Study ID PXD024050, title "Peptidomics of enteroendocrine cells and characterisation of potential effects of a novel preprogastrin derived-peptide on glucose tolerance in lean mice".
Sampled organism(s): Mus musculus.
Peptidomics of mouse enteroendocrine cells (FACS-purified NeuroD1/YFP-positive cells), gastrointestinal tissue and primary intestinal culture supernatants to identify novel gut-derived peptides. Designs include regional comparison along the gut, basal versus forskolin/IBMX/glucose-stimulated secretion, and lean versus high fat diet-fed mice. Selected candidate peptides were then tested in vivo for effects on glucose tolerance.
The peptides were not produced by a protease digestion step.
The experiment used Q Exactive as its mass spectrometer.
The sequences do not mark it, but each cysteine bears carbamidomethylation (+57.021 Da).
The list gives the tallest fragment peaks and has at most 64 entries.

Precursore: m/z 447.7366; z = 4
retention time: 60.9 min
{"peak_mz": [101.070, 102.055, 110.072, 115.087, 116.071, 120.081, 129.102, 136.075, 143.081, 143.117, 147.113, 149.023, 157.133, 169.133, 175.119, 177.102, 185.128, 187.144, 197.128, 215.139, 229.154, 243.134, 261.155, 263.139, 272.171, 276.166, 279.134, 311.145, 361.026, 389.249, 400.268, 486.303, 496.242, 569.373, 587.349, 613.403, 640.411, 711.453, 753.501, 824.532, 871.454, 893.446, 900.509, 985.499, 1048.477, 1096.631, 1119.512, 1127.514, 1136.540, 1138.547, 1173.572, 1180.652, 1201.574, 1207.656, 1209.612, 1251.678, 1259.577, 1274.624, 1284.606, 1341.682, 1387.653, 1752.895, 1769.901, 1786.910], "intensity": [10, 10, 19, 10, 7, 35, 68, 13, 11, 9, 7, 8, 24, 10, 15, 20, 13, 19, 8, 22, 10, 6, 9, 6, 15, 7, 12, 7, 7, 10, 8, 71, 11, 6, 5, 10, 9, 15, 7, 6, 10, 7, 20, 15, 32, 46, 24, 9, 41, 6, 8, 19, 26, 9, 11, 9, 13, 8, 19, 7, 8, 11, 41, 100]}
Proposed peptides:
- RMSPRKDNSETPLTR	99%
Source protein: Ladinin-1 (Lad1, P57016) | Taxon: Mus musculus | Observed mass: 1786.917 Da
Assignments: 102.055 [immonium E] | 175.119 [y1] | 276.166 [y2] | 389.249 [y3] | 486.303 [y4] | 587.349 [y5] | 871.454 [b7] | 985.499 [b8] | 1173.572 [a10] | 1201.574 [b10] | 1284.606 [b11-H2O]